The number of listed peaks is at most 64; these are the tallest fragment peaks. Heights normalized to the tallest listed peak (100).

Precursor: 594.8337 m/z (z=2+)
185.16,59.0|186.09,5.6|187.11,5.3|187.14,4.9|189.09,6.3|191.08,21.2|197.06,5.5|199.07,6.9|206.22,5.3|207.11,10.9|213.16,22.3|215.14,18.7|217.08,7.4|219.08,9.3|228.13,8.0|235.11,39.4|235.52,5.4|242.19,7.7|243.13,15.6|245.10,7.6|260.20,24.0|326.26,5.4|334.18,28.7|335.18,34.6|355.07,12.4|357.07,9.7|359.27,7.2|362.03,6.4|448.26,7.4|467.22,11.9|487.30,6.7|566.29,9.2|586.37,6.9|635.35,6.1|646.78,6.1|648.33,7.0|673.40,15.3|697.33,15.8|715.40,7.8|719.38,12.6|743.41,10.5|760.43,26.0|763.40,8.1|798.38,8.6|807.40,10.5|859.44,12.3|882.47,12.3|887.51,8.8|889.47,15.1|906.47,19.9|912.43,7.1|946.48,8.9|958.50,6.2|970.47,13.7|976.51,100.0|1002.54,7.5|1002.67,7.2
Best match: IVSESSVAAGIR
How sure: 99%
Runners-up: none
Elemental formula: C50H89N15O18
Error: +1.6 ppm
Backbone bonds with an ion: 6 of 11
From protein: Alanine--tRNA ligase (alaS, Q8KG04)
Observed mass: 1187.653 Da
Residues the ladder does not order: I1-V2, A8-R12
Fragment annotation: 185.16 = a_2, 213.16 = b_2, 487.30 = y_5, 586.37 = y_6, 673.40 = y_7, 743.41 = y_8-NH3, 760.43 = y_8, 889.47 = y_9, 958.50 = y_10-H2O, 976.51 = y_10

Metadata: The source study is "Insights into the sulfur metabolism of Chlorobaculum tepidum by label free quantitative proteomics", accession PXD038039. Origin (species): Chlorobaculum tepidum TLS. Experimental condition: material: whole cell lysate; time: 20 hours post incubation. Proteins were cut into peptides with trypsin. Peptides were fragmented with HCD.